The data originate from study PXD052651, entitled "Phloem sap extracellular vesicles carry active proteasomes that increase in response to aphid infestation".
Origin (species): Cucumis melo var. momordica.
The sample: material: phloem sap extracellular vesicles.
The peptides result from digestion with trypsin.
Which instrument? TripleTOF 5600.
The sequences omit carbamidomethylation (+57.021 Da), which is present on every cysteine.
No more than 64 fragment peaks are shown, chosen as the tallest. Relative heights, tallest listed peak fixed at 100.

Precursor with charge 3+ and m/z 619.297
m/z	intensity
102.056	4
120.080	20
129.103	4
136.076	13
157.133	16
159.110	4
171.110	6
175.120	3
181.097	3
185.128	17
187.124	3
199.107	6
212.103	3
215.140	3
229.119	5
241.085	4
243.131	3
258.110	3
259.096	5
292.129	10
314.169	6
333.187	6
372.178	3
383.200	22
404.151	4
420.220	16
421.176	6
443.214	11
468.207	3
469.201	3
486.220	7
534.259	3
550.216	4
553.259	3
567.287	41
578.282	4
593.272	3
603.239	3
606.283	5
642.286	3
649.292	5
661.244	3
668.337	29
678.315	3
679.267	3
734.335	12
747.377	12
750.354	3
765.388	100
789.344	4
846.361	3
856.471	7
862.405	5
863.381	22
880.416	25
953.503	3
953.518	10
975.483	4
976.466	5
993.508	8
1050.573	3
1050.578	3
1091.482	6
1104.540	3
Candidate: ALEEYQELDPTFSGTR [confident, 99%]
PTMs: none
Molecular formula: C81H122N20O30
Explained intensity: 81%
Observed mass: 1854.869 Da
Residues the ladder does not order: A1-L2, G14-T15
Ion assignments:
y(1)	175.12
y(3)	333.19
y(4)	420.22
y(5)	567.29
y(6)	668.34
y(7)	765.39
y(7)++	383.20
y(8)	880.42
y(9)	993.51
b(2)	185.13
b(3)	314.17
b(4)	443.21
b(5)	606.28
b(6)	734.34
b(7)	863.38
b(8)	976.47
b(9)	1091.48
y(7)-H2O	747.38
y(8)-H2O	862.41
y(9)-H2O	975.48
y(10)-H2O	1104.54
y(10)-NH3++	553.26
b(7)-NH3	846.36
a(2)	157.13
a(5)	578.28
int(PT-H2O)	181.10
int(PT)	199.11
int(LD)	229.12
int(QE)	258.11
int(YQ)	292.13
int(LEE)	372.18
int(QELD)	486.22
int(YQEL)	534.26
int(EEYQ)	550.22
imm E	102.06
imm F	120.08
imm Y	136.08